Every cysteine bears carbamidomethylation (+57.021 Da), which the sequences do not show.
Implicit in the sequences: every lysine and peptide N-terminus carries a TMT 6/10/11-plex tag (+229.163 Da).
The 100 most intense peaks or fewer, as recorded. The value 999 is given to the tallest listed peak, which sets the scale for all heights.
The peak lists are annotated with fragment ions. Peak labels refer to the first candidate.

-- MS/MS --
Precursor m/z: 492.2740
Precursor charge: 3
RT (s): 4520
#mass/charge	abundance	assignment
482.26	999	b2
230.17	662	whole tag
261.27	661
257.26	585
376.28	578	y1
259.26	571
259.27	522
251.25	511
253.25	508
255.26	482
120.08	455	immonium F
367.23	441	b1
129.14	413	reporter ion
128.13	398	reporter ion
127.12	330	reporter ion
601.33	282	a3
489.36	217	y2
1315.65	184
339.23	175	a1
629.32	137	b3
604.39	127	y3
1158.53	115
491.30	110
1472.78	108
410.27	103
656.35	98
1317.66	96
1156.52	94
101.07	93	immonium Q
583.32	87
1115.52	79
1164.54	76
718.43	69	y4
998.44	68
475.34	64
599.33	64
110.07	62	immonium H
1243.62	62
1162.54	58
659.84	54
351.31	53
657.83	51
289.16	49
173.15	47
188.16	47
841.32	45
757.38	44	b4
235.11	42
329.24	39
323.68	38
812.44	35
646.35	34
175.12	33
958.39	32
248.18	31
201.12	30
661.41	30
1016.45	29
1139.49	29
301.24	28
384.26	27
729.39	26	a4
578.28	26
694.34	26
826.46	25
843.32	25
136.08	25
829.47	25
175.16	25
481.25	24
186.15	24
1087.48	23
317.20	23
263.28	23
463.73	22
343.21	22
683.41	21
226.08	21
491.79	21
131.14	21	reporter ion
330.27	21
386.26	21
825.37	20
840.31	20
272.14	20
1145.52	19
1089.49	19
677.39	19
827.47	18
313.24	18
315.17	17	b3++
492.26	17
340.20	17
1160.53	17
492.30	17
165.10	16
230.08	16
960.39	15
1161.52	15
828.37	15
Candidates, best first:
1) HDFQNDLK, 99%
PTMs: only the fixed ones; Mass error: +1.4 ppm; Intensity explained: 45%; Backbone bonds with an ion: 7 of 7; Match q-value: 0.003; Stretches of unproven order: none

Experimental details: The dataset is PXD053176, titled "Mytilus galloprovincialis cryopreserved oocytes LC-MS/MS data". The sample was obtained from Mytilus galloprovincialis. Sample conditions: material: oocytes; multiplexed conditions: seawater control, DMSO 1.5 M, ethylene glycol 1.5 M, each cryoprotectant with flash freezing or monitored slow freezing; fraction: 4. Protease: trypsin. MS/MS acquired on LTQ Orbitrap Elite.